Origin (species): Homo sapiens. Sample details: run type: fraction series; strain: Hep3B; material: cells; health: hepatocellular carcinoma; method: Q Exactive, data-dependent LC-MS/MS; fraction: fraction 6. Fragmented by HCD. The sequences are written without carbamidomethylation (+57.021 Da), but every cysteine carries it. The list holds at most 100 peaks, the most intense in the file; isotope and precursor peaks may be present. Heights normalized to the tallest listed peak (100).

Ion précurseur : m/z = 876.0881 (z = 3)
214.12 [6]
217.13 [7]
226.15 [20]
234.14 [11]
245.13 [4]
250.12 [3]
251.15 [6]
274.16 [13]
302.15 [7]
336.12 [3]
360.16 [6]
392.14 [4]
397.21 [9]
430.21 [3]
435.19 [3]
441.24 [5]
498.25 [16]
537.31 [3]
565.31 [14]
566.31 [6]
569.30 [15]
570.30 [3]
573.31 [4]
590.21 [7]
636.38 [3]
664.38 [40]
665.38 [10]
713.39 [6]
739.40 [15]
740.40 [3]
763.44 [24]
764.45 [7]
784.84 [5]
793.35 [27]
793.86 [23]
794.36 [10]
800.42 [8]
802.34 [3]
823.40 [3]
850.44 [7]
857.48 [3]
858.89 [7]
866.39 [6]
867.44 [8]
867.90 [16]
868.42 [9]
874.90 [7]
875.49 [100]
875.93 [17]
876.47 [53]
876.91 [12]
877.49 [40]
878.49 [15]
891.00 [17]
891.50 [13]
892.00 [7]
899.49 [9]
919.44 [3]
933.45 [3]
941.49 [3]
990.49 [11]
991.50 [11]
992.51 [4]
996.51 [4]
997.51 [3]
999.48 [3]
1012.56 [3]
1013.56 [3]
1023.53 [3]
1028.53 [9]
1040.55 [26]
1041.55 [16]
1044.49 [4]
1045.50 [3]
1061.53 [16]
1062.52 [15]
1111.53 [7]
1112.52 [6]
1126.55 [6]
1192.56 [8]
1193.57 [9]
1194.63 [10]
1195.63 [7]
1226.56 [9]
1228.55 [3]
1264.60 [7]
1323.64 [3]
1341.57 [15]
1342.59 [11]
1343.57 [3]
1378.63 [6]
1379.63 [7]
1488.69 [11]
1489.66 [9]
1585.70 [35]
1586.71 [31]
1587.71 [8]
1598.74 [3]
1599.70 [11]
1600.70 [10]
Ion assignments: 234.14 (y2), 397.21 (y3), 498.25 (y4), 569.30 (y5), 739.40 (y7), 867.44 (y8), 996.51 (y9), 1111.53 (y10), 1226.56 (y11), 1341.57 (y12), 1585.70 (y14), 793.35 (y14(2+)), 251.15 (b2), 565.31 (b6), 664.38 (b7), 763.44 (b8), 1040.55 (b10), 850.44 (y8-17), 784.84 (y14-17(2+)), 274.16 (b6-18(2+)), 1023.53 (b10-17), 537.31 (a6), 636.38 (a7), 214.12 (int VN), 217.13 (int PF-28), 245.13 (int PF), 360.16 (int PFD), 590.21 (int PFDDD), 566.31 (b6 13C), 570.30 (y5 13C), 665.38 (b7 13C), 740.40 (y7 13C), 764.45 (b8 13C), 793.86 (y14(2+) 13C), 794.36 (y14(2+) 13C2), 997.51 (y9 13C), 1041.55 (b10 13C), 1586.71 (y14 13C), 1587.71 (y14 13C2)
Match: LHGGSLVVNYPFDDDEQGLATYSK at M+1, probability 90%
Chemical formula: C117H173N29O40
Cleavages seen: 15 of 23
Species: Homo sapiens
Precursor neutral mass: 2625.242 Da (M+1 peak)